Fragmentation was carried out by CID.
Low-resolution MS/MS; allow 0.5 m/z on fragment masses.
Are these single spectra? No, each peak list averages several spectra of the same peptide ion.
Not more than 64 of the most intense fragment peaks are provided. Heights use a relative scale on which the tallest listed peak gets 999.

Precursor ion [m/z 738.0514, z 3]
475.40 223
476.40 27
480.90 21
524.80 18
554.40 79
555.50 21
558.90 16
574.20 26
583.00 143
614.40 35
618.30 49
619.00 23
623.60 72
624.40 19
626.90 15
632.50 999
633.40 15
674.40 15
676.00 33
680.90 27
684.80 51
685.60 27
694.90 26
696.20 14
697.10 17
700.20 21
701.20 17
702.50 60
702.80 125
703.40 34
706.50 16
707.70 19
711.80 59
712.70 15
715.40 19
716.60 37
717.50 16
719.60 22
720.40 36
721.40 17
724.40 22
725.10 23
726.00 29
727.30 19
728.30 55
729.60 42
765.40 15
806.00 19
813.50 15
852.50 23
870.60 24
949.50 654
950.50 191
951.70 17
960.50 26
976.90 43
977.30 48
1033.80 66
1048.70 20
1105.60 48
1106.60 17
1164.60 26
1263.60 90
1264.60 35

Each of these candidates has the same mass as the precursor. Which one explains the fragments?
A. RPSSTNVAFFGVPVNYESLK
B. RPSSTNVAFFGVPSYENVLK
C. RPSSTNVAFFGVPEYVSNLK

B, which is RPSSTNVAFFGVPSYENVLK. Matched b and y ion counts: 20 for A, 23 for B and 19 for C.

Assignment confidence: secure, 99%
Matched peaks: 475.40 [y8 2+], 554.40 [b10 2+], 583.00 [b11 2+], 632.50 [b12 2+], 680.90 [b13 2+], 852.50 [y7], 870.60 [b16 2+], 949.50 [y8], 950.50 [y8 isotope], 960.50 [b9], 1033.80 [b19 2+], 1105.60 [y10], 1106.60 [y10 isotope], 1164.60 [b11], 1263.60 [b12], 1264.60 [b12 isotope]